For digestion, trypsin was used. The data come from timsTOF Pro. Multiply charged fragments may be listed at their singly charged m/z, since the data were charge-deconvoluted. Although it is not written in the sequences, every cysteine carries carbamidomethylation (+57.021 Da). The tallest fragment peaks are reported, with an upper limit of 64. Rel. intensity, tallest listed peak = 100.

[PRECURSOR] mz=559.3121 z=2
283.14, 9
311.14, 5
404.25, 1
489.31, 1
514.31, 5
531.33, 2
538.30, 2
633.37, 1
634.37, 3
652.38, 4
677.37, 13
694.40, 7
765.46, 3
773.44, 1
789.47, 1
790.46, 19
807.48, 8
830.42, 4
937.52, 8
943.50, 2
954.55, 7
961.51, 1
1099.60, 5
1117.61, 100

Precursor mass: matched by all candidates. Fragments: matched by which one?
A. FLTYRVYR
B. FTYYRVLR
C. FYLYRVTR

C, peptide FYLYRVTR. The counts of b and y ions that match are 1 for A, 2 for B and 6 for C.

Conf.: 0.90
Alternative assignments: YFLYRVTR [0.10]
Annotation (first sequence): {"y4": 531.33, "y5": 694.40, "y6": 807.48, "y6++": 404.25, "b2": 311.14, "b7": 943.50, "y4-NH3": 514.31, "y5-NH3": 677.37, "y6-H2O": 789.47, "y6-NH3": 790.46, "a2": 283.14, "precursor": 1117.61}